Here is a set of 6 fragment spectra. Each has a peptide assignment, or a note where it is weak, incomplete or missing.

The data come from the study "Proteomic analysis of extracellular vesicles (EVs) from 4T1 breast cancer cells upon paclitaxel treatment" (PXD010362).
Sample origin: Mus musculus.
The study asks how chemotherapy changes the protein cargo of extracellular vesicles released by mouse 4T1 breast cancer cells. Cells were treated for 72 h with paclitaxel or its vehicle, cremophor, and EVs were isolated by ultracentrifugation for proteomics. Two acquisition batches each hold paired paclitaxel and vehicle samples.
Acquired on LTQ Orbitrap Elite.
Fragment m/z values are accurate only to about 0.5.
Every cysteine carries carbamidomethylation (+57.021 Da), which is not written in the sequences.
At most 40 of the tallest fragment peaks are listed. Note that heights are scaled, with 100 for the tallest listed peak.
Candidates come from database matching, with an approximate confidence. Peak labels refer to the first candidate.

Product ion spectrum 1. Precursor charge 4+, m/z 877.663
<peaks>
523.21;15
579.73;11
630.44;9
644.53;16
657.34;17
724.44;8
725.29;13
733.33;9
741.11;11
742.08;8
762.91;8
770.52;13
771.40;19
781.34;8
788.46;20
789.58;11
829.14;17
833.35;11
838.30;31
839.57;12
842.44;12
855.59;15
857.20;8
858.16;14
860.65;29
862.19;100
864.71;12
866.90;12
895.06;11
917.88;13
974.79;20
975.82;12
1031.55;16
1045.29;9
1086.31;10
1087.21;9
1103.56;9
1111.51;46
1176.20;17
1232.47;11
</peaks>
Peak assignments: nothing assigned
Best match: no peptide assigned
Precursor neutral mass: 3506.623 Da

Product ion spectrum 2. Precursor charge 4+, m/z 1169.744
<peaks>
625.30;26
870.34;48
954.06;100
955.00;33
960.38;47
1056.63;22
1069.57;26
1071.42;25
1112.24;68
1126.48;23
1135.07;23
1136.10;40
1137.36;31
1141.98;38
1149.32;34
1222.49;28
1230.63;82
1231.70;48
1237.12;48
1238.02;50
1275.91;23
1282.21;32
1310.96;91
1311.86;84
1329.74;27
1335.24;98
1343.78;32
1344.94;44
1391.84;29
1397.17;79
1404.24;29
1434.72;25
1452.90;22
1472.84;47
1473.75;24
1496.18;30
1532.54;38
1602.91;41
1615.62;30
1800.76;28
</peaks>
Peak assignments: nothing assigned
Best match: none found
Precursor neutral mass: 4674.947 Da

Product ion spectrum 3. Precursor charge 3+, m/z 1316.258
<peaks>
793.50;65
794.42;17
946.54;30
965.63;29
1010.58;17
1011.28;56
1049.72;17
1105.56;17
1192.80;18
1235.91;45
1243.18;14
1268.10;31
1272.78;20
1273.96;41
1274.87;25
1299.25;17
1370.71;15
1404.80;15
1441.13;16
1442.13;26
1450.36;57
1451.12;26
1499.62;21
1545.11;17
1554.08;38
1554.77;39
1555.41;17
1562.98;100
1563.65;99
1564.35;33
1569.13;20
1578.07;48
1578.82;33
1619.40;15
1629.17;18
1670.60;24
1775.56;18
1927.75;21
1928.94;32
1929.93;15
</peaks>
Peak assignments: nothing assigned
Best match: no reliable match
Precursor neutral mass: 3945.752 Da

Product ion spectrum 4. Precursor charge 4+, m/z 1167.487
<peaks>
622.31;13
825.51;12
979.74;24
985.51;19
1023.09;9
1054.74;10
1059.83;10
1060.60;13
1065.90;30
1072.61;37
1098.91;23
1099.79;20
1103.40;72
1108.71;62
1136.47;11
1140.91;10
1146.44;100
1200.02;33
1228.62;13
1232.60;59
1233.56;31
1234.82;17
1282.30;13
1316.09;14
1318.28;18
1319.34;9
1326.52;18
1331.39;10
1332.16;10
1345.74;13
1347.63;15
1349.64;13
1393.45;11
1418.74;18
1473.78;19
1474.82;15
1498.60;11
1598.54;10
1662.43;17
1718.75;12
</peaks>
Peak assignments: nothing assigned
Best match: unassigned
Precursor neutral mass: 4665.919 Da

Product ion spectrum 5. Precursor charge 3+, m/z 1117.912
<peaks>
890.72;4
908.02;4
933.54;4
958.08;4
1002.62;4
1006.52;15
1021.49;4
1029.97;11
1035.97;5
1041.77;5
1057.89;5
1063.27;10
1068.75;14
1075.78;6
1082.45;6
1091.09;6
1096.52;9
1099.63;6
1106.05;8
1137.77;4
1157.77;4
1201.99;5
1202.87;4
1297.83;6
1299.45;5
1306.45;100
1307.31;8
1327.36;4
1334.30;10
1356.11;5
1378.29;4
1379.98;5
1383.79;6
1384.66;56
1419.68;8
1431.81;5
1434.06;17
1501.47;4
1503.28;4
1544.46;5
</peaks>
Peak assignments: nothing assigned
Best match: no reliable match
Precursor neutral mass: 3350.714 Da

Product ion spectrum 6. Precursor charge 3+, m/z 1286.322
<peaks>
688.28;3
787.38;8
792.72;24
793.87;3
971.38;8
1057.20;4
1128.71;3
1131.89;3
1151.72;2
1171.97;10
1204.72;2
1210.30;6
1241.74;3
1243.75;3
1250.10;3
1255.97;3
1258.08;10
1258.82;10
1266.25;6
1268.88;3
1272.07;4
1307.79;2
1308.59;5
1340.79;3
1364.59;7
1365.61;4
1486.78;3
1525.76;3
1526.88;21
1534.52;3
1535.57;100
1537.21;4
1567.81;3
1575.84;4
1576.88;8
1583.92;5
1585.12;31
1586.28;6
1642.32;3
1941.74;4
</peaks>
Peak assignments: nothing assigned
Best match: no peptide assigned
Precursor neutral mass: 3855.944 Da